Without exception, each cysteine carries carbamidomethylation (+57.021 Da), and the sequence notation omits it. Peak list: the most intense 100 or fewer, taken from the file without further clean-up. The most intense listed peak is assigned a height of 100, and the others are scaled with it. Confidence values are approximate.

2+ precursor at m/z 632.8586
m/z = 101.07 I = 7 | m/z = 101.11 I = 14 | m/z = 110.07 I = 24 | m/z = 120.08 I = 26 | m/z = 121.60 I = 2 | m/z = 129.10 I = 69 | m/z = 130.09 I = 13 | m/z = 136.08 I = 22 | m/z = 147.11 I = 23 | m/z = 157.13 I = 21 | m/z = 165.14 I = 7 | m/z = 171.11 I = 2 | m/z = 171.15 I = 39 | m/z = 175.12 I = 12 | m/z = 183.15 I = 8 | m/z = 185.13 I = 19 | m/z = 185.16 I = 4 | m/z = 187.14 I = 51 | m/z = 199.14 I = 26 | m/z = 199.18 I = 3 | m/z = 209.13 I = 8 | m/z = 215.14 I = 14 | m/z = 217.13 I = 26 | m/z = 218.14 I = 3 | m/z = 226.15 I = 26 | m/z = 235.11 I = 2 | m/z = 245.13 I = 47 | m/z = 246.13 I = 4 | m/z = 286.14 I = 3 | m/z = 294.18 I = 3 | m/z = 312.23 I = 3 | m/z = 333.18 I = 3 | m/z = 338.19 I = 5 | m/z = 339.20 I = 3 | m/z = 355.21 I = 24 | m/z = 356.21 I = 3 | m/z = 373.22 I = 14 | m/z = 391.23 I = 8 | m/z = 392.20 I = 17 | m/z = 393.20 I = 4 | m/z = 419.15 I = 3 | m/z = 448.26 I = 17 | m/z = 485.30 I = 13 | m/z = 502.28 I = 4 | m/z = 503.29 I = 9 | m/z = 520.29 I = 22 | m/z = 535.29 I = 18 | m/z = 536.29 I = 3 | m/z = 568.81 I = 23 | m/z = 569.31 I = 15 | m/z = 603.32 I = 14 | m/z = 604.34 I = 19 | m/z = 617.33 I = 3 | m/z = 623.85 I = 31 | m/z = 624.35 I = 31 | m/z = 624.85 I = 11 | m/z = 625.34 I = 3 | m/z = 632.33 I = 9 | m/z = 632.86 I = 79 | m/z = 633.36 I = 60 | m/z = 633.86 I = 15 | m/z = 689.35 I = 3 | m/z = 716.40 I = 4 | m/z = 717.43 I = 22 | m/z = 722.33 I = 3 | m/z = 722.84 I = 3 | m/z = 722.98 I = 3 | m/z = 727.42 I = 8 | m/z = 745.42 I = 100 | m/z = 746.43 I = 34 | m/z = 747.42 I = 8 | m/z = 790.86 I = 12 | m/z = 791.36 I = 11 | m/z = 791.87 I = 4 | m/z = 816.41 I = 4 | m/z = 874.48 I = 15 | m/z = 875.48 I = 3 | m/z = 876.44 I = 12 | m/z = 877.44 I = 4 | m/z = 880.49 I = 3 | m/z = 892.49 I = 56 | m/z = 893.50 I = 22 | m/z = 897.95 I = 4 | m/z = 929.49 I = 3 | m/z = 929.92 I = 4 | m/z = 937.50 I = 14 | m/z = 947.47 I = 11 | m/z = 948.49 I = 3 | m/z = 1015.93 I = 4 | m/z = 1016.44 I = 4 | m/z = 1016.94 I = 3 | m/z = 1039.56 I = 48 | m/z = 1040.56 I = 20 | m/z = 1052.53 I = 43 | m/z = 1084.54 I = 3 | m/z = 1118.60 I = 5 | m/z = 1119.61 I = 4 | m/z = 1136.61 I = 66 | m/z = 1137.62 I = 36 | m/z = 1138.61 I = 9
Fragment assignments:
147.11 y1
294.18 y2
391.23 y3
448.26 y4
535.29 y5
745.42 y7
892.49 y8
1039.56 y9
1136.61 y10
568.81 y10++
226.15 b2
373.22 b3
520.29 b4
874.48 b8
1118.60 b10
129.10 y1-H2O
130.09 y1-NH3
209.13 b2-NH3
355.21 b3-H2O
502.28 b4-H2O
101.11 a1
623.85 p-H2O++
632.86 p++
217.13 PF-CO internal
245.13 PF internal
392.20 PFF internal
120.08 F immonium
218.14 PF-CO internal 13C
246.13 PF internal 13C
393.20 PFF internal 13C
536.29 y5 13C
569.31 y10++ 13C
624.35 p-H2O++ 13C
624.85 p-H2O++ 13C2
633.36 p++ 13C
633.86 p++ 13C2
746.43 y7 13C
875.48 b8 13C
893.50 y8 13C
1040.56 y9 13C
1137.62 y10 13C
1138.61 y10 13C2
Top candidate: KPFFPLSGPFK
Confidence: 99%
Monoisotopic mass: 1263.7016 Da
Mass error: +0.8 ppm
Order taken from the database: P5-L6

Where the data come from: The material is from Nasonia vitripennis. Enzymatic digestion was performed using trypsin. The measurements were made on Q Exactive HF.